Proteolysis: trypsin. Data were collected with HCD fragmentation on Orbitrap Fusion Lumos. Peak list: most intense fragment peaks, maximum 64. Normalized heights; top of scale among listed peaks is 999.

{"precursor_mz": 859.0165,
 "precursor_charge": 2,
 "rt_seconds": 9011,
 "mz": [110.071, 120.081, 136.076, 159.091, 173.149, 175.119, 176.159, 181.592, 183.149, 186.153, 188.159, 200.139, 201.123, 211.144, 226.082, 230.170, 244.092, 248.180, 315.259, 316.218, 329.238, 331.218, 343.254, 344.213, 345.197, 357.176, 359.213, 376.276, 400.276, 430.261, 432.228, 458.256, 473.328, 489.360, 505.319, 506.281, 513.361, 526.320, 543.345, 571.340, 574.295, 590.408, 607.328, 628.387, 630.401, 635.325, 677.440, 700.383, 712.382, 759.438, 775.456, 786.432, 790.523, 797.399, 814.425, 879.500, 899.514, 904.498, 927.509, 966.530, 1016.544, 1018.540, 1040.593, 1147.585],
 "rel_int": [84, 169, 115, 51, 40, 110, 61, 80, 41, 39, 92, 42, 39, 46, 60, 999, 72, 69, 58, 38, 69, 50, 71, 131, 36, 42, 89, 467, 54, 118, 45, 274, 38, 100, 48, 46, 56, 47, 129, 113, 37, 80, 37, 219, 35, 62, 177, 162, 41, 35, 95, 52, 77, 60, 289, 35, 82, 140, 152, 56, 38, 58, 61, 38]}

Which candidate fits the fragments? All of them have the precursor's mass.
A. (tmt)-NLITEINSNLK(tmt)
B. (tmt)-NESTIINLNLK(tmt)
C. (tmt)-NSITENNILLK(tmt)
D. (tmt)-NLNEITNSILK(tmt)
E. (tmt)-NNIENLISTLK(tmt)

(tmt)-NNIENLISTLK(tmt), labeled E.

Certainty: 99%
Fragment ions: cleaved tag = 230.17; a1 = 316.22; b1 = 344.21; internal-NIE = 357.18; y1 = 376.28; a2 = 430.26; b2 = 458.26; y2 = 489.36; a3 = 543.35; b3 = 571.34; y3 = 590.41; y4 = 677.44; b4 = 700.38; a5 = 786.43; y5 = 790.52; b5-NH3 = 797.40; b5 = 814.43; a6 = 899.51; b6 = 927.51; b7 = 1040.59